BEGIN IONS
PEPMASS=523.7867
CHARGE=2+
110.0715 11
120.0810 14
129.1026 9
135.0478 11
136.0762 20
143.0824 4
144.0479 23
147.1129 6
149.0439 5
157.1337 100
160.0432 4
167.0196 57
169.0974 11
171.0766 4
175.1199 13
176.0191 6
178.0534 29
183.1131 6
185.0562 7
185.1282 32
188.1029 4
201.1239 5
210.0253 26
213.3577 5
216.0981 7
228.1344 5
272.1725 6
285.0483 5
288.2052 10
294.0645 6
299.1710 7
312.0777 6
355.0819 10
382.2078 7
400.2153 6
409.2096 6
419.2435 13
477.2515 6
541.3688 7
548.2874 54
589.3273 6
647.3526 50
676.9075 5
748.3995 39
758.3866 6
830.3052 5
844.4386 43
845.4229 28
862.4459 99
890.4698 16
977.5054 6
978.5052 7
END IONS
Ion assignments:
157.1337,a2
862.4459,y7
548.2874,y4
647.3526,y5
844.4386,y7-H2O
748.3995,y6
185.1282,b2
845.4229,y7-NH3
419.2435,y3
175.1199,y1
288.2052,y2
299.1710,b3
216.0981,int(NT)
382.2078,b4-H2O
400.2153,b4
183.1131,int(TV-H2O)
201.1239,int(TV)
228.1344,int(LN)
188.1029,int(NT-CO)
Rank 1: ALNTVEMLR, probability 0.99
Modifications: none | Molecular formula: C44H79N13O14S | Matched intensity: 60% | Bond coverage: 7 of 8 | Source protein: DNA topoisomerase 3-beta-1 (TOP3B, O95985) | Organism: Homo sapiens | Measured neutral mass: 1045.559 Da | Termini: one end was not made by the enzyme

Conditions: The biological source of the sample is Homo sapiens. The sample: strain: HEK293T; material: cell lysate immunoprecipitate; genotype: overexpression of tagged ZMYND8, ubiquitin and SPOP. Protein digestion was performed with trypsin. The measurements were made on LTQ Orbitrap Elite. The software merged each recognised isotope cluster into one peak at charge 1.